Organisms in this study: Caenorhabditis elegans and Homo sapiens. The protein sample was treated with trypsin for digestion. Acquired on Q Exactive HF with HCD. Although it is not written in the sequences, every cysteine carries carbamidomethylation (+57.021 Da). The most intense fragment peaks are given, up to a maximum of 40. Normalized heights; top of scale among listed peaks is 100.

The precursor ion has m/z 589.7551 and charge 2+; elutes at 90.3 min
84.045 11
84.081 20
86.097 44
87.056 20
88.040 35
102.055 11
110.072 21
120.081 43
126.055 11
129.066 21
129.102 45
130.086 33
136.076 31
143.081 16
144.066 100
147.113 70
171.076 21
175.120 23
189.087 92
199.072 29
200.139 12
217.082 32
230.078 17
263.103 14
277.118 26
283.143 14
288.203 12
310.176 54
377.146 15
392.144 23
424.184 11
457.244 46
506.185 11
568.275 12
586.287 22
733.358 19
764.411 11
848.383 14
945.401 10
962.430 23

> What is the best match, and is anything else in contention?
DTNDFEFYK 0.99

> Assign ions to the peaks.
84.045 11 imm. E-18
84.081 20 imm. K-17
86.097 44 ?
87.056 20 imm. N
88.040 35 a1
102.055 11 imm. E
110.072 21 ?
120.081 43 imm. F
126.055 11 ?
129.066 21 ?
129.102 45 y1-18
130.086 33 y1-17
136.076 31 imm. Y
143.081 16 ?
144.066 100 ?
147.113 70 y1
171.076 21 ?
175.120 23 ?
189.087 92 a2
199.072 29 b2-18
200.139 12 ?
217.082 32 b2
230.078 17 int(ND)
263.103 14 int(DF)
277.118 26 int(FE)
283.143 14 ?
288.203 12 ?
310.176 54 y2
377.146 15 int(NDF)
392.144 23 int(DFE)
424.184 11 int(FEF)
457.244 46 y3
506.185 11 int(NDFE)
568.275 12 y4-18
586.287 22 y4
733.358 19 y5
764.411 11 ?
848.383 14 y6
945.401 10 y7-17
962.430 23 y7